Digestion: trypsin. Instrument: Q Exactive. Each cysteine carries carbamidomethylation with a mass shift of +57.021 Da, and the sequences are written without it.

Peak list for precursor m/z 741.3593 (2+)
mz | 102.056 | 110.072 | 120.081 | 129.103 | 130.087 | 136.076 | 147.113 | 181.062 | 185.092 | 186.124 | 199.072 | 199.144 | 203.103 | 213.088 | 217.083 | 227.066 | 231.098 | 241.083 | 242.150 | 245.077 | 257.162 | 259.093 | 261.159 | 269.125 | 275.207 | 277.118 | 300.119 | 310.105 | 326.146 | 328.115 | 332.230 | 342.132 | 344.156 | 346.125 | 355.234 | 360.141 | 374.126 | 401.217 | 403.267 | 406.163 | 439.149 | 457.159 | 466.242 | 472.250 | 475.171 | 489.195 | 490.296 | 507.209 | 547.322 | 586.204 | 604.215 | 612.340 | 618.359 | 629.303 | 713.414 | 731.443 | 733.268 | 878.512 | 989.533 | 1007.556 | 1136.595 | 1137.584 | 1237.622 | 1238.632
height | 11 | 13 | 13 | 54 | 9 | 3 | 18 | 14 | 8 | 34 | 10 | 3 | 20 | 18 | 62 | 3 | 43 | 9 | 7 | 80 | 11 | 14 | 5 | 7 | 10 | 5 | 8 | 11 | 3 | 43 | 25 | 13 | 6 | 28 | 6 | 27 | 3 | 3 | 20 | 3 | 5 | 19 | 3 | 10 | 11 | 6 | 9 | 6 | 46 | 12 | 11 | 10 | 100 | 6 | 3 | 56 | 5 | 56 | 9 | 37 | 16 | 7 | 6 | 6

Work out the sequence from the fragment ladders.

The precursor appears at m/z 741.3593 with charge 2+; its neutral mass is 1480.704 Da.

The y series goes from the C-terminus, and its starting value is water plus a proton (19.018):
y1 147.113: +128.095 = K
y2 275.207: +128.094 = K
y3 332.230: +57.023 = G
y4 403.267: +71.037 = A
y5 490.296: +87.029 = S
y6 547.322: +57.026 = G
y7 618.359: +71.037 = A
y8 731.443: +113.084 = L/I
y9 878.512: +147.069 = F
y10 1007.556: +129.044 = E
y11 1136.595: +129.039 = E
Taking the last y ion from MH+ leaves 345.12 = a gap (residues unknown)

Start at 1.007 (a proton) and follow the b series from the N-terminus:
b2 245.077: +244.070 = maybe D + E, or M(+15.99) + P; order not shown
b3 346.125: +101.048 = T
b4 475.171: +129.046 = E
b5 604.215: +129.044 = E

Result: <gap 244.070>TEEFLAGSAGKK, incomplete where a mass is shown. L is written for L/I.

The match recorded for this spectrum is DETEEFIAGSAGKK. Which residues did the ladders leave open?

DE accounts for the 244.070 gap (calc. 244.070).
Whole peptide: calculated 1480.705 Da, measured 1480.704.

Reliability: confident, 99%
Marked peaks: {"y1 +K": 147.113, "y2 +K": 275.207, "y3 +G": 332.230, "y4 +A": 403.267, "y5 +S": 490.296, "y6 +G": 547.322, "y7 +A": 618.359, "y8 +I": 731.443, "y9 +F": 878.512, "y10 +E": 1007.556, "y11 +E": 1136.595, "b2 +DE": 245.077, "b3 +T": 346.125, "b4 +E": 475.171, "b5 +E": 604.215, "y1-H2O": 129.103, "y1-NH3": 130.087, "y10-H2O": 989.533, "b2-H2O": 227.066, "b3-H2O": 328.115, "b4-H2O": 457.159, "b5-H2O": 586.204, "b6-H2O": 733.268, "a2": 217.083, "int GK": 186.124, "int ET-CO": 203.103, "int ET-H2O": 213.088, "int ET": 231.098, "int EE-H2O": 241.083, "int IAG": 242.150, "int AGK": 257.162, "int EE": 259.093, "int FI": 261.159, "int EF": 277.118, "int ETE-H2O": 342.132, "int ETE": 360.141, "int EEF": 406.163, "int TEEF": 507.209, "E immonium": 102.056, "F immonium": 120.081}